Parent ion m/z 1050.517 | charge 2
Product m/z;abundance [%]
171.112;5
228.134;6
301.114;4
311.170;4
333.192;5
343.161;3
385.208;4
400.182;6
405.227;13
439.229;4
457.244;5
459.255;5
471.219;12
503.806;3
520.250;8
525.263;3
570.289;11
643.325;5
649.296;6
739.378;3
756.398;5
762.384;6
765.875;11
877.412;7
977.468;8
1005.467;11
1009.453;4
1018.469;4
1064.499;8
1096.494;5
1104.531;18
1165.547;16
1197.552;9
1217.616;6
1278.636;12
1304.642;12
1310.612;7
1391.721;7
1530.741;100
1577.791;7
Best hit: VAVDGQPESIVQDIEN(deam)MVR (very strong)
Calculated monoisotopic mass: 2099.0205 Da | Share of listed intensity explained: 63% | Precursor neutral mass: 2099.019 Da | Stretches of unproven order: V1-A2, V3-D4, G5-Q6, P7-E8, M17-R19
Identified fragments: {"171.112": "b2+", "228.134": "internal VQ", "301.114": "internal DGQ", "343.161": "internal VQD", "385.208": "b4+", "400.182": "internal VDGQ", "405.227": "y3+", "520.250": "y4+", "570.289": "b6+", "649.296": "y5+", "762.384": "y6+", "765.875": "y13++", "877.412": "y7+", "1005.467": "y8+", "1104.531": "y9+", "1217.616": "y10+", "1304.642": "y11+", "1530.741": "y13+"}

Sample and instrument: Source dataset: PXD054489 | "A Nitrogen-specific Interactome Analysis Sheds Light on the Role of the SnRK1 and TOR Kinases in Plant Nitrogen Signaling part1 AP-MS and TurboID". Sample: Arabidopsis thaliana. AP-MS: IgG magnetic bead purification of GSrhino baits, on-bead Trypsin/Lys-C digest. PL-MS: TurboID biotinylation, streptavidin enrichment under denaturing conditions, on-bead digest plus acid elution. Nano-LC on 50 cm µPAC C18 column, Q Exactive DDA top5, positive mode. Sample details: strain: PSB-D cell culture; material: cell suspension culture cells. The proteins were cleaved with trypsin. For these measurements the instrument was Q Exactive.